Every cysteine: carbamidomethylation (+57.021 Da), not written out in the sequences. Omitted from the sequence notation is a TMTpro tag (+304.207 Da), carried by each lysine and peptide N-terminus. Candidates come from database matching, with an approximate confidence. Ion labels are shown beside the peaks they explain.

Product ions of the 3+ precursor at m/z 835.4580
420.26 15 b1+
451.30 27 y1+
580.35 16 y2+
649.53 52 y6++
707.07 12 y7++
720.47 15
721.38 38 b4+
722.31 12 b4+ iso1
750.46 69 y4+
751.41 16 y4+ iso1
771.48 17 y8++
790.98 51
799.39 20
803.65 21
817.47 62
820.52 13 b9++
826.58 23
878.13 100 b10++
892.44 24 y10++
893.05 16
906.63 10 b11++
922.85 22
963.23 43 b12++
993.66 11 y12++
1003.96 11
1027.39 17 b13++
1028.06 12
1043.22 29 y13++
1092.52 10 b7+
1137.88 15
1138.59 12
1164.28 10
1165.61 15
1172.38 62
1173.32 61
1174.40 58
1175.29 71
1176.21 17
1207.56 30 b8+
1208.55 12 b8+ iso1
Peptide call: DVSDIEEDKDGIEK (0.99)
Formula: C89[13C]21H181N19[15N]6O39
Calculated monoisotopic mass: 2503.3475 Da
Share of listed intensity explained: 50%
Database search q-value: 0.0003
Protein: Hexokinase-2 (Hk2, P27881)
Species: Rattus norvegicus
Order taken from the database: S3-D4, I5-E6

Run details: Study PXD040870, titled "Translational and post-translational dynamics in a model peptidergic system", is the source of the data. Taxonomy: Rattus norvegicus. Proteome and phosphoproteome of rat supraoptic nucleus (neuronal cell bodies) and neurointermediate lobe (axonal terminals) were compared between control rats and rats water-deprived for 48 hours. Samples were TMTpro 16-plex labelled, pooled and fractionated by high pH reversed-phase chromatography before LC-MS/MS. Tissue lysed, trypsin digested, TMTpro 16-plex labelled and pooled; high pH reversed-phase fractionation (20 fractions) or TiO2/FeNTA phosphopeptide enrichment; nano-LC Orbitrap Fusion Lumos, SPS-MS3. The digest was prepared with trypsin. Fragmentation was carried out by CID, with Orbitrap Fusion Lumos as the instrument. Fragments were measured at unit resolution, so match them within 0.5 m/z.